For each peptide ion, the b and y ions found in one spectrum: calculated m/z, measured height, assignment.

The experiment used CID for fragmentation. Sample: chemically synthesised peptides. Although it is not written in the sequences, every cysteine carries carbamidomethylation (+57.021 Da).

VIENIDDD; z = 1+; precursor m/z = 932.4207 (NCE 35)
342.202: 3 <b3>
364.099: 3 <y3>
456.245: 29 <b4>
477.183: 4 <y4>
569.329: 100 <b5>
591.226: 27 <y5>
684.356: 57 <b6>
720.268: 44 <y6>
799.383: 91 <b7>
833.352: 2 <y7>

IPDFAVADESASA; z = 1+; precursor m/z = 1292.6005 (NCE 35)
473.239: 3 <b4>
544.277: 9 <b5>
579.226: 3 <y6>
643.345: 41 <b6>
650.263: 10 <y7>
714.382: 24 <b7>
749.331: 11 <y8>
820.368: 6 <y9>
829.409: 83 <b8>
958.452: 80 <b9>
967.437: 12 <y10>
1045.484: 37 <b10>
1082.464: 6 <y11>
1116.521: 100 <b11>
1179.516: 26 <y12>
1203.553: 71 <b12>

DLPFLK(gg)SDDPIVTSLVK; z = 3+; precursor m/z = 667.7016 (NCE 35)
229.118: 3 <b2>
428.779: 17 <y8^2>
446.297: 2 <y4>
473.239: 1 <b4>
547.345: 5 <y5>
573.277: 2 <b9^2>
586.324: 7 <b5>
646.413: 11 <y6>
678.346: 1 <b11^2>
708.391: 11 <y12^2>
727.880: 2 <b12^2>
759.497: 3 <y7>
764.933: 6 <y13^2>
828.461: 3 <b6>
856.550: 6 <y8>
878.462: 1 <b15^2>
886.993: 100 <y15^2>
971.577: 2 <y9>
1145.547: 2 <b9>

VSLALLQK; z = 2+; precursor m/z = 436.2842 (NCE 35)
147.113: 4 <y1>
187.108: 29 <b2>
275.171: 3 <y2>
300.192: 4 <b3>
343.234: 18 <y6^2>
371.229: 10 <b4>
386.750: 2 <y7^2>
388.255: 12 <y3>
484.313: 8 <b5>
501.340: 19 <y4>
572.377: 44 <y5>
597.397: 5 <b6>
685.461: 100 <y6>
725.456: 7 <b7>
772.493: 27 <y7>

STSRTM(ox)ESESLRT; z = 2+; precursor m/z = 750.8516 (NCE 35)
476.283: 67 <y4>
691.322: 100 <b12^2>
692.357: 100 <y6>
809.346: 33 <b7>
1025.420: 67 <b9>

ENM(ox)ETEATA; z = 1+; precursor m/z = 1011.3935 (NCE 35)
621.273: 16 <y6>
750.261: 26 <b6>
768.308: 9 <y7>
821.298: 71 <b7>
922.346: 100 <b8>

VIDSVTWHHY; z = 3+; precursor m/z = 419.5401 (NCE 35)
182.081: 9 <y1>
213.160: 11 <b2>
319.140: 3 <y2>
321.643: 1 <y4^2>
328.187: 2 <b3>
372.167: 2 <y5^2>
456.199: 2 <y3>
465.217: 6 <y7^2>
514.287: 5 <b5>
522.730: 100 <y8^2>
538.270: 9 <b9^2>
579.272: 19 <y9^2>
642.278: 2 <y4>
743.326: 2 <y5>

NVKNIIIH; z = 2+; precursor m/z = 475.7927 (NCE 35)
156.077: 74 <y1>
214.119: 22 <b2>
228.632: 7 <b4^2>
248.168: 11 <y4^2>
269.161: 37 <y2>
342.214: 15 <b3>
369.237: 44 <y6^2>
382.245: 15 <y3>
398.258: 19 <b7^2>
418.771: 59 <y7^2>
456.257: 11 <b4>
495.329: 7 <y4>
569.341: 19 <b5>
609.372: 48 <y5>
682.425: 44 <b6>
737.467: 100 <y6>
795.509: 89 <b7>

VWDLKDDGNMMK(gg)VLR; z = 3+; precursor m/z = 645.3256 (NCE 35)
286.155: 11 <b2>
288.203: 9 <y2>
315.208: 2 <y4^2>
380.729: 5 <y5^2>
387.271: 10 <y3>
401.182: 9 <b3>
436.711: 2 <b7^2>
446.249: 8 <y6^2>
465.222: 1 <b8^2>
503.270: 5 <y7^2>
514.266: 9 <b4>
522.243: 7 <b9^2>
531.781: 13 <y8^2>
587.763: 16 <b10^2>
589.294: 14 <y9^2>
629.409: 38 <y4>
653.284: 2 <b11^2>
710.855: 11 <y11^2>
757.388: 6 <b6>
760.450: 22 <y5>
767.397: 21 <y12^2>
774.353: 8 <b12^2>
823.887: 8 <b13^2>
824.911: 100 <y13^2>
872.415: 7 <b7>
880.429: 17 <b14^2>
891.490: 5 <y6>
917.951: 16 <y14^2>
929.436: 4 <b8>
1005.533: 1 <y7>
1043.479: 8 <b9>
1062.555: 5 <y8>
1174.520: 3 <b10>
1177.582: 5 <y9>
1292.609: 1 <y10>
1305.560: 1 <b11>

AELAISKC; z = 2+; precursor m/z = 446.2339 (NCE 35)
179.048: 45 <y1>
201.087: 55 <b2>
254.133: 6 <y4^2>
307.143: 12 <y2>
314.171: 45 <b3>
346.194: 36 <y6^2>
357.213: 15 <b7^2>
385.208: 64 <b4>
394.175: 88 <y3>
410.715: 18 <y7^2>
498.292: 64 <b5>
507.260: 97 <y4>
578.297: 79 <y5>
585.324: 15 <b6>
691.381: 100 <y6>
713.419: 61 <b7>

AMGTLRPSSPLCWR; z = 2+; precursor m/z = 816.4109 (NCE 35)
361.198: 6 <y2>
474.238: 2 <b5>
499.758: 2 <b10^2>
521.229: 4 <y3>
556.300: 2 <b11^2>
579.795: 2 <y9^2>
630.339: 32 <b6>
634.313: 2 <y4>
636.338: 7 <y10^2>
686.861: 5 <y11^2>
715.372: 8 <y12^2>
727.392: 3 <b7>
729.355: 3 <b13^2>
731.366: 15 <y5>
780.892: 8 <y13^2>
901.456: 10 <b9>
905.430: 3 <y7>
998.509: 1 <b10>
1002.483: 100 <y8>
1111.593: 14 <b11>
1271.668: 11 <y10>
1429.737: 6 <y12>
1457.703: 8 <b13>

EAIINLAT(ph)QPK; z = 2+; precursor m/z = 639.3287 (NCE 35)
201.087: 7 <b2>
244.166: 38 <y2>
312.641: 1 <y5^2>
314.171: 16 <b3>
369.183: 2 <y6^2>
372.224: 12 <y3>
426.205: 3 <y7^2>
427.255: 15 <b4>
482.747: 23 <y8^2>
539.289: 28 <y9^2>
541.298: 17 <b5>
553.238: 30 <y4>
624.275: 58 <y5>
654.382: 12 <b6>
725.419: 11 <b7>
737.359: 24 <y6>
851.402: 100 <y7>
906.433: 2 <b8>
964.486: 31 <y8>
1034.492: 64 <b9>
1077.570: 3 <y9>
1131.545: 2 <b10>